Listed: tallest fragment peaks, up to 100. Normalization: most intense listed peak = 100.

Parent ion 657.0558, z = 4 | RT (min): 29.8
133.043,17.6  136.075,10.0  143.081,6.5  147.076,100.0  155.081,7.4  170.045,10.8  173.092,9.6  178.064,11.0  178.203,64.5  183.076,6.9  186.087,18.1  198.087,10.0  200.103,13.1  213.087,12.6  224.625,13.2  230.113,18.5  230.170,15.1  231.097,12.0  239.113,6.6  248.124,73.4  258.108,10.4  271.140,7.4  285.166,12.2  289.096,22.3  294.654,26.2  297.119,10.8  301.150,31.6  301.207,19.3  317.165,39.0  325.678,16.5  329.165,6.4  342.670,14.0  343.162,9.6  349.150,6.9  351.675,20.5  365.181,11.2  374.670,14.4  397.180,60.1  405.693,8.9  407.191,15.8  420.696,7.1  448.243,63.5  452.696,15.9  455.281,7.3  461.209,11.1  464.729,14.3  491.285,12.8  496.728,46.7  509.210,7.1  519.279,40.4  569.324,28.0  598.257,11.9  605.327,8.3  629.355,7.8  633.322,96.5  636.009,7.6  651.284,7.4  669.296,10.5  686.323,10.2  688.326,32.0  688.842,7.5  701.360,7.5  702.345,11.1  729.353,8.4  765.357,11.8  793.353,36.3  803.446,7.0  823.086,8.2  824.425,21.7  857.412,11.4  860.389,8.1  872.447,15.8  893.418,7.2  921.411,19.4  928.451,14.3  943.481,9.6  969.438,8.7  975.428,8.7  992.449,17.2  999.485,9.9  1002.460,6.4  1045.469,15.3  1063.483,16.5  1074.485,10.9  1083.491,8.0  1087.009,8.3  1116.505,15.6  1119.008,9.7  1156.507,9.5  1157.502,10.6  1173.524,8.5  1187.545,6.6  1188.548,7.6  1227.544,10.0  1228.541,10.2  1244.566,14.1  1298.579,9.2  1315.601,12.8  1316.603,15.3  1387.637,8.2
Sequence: (tmt)-AM(ox)ANC(cam)QAAQGQYVHTGSSGAAATQ [very likely]
Explained intensity: 45% | Protein's organism: Mus musculus | Measured neutral mass: 2624.194 Da | Cleavage: one end was not made by the enzyme | Order taken from the database: Q9-A22
Fragment ions: 147.076 [y1 +Q] | 248.124 [y2 +T] | 301.207 [b1 +(tmt)-A] | 448.243 [b2 +M(ox)] | 519.279 [b3 +A] | 633.322 [b4 +N] | 793.353 [b5 +C(cam)] | 921.411 [b6 +Q] | 992.449 [b7 +A] | 1063.483 [b8 +A] | 230.113 [y2-H2O] | 231.097 [y2-NH3] | 301.150 [y3-H2O] | 969.438 [y11-H2O] | 455.281 [b3-CH4SO] | 569.324 [b4-CH4SO] | 729.353 [b5-CH4SO] | 857.412 [b6-CH4SO] | 928.451 [b7-CH4SO] | 975.428 [b7-NH3] | 999.485 [b8-CH4SO] | 1045.469 [b8-H2O] | 1173.524 [b9-H2O] | 491.285 [a3] | 605.327 [a4] | 765.357 [a5] | 893.418 [a6] | 200.103 [internal GAA] | 271.140 [internal QAA] | 349.150 [internal GQY] | 133.043 [immonium C(cam)] | 136.075 [immonium Y] | 230.170 [intact tag]

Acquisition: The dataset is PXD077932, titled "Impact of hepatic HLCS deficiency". The sample was obtained from Mus musculus. Experimental condition: run type: fraction series; material: liver; genotype: Hlcs floxed; time: 24 h fasted; tmt mix: eGFP-injected control and iCre-injected Hlcs liver knockout; fraction: 9. Protease for the digest: trypsin. Instrument: Orbitrap Fusion Lumos (fragmentation by HCD).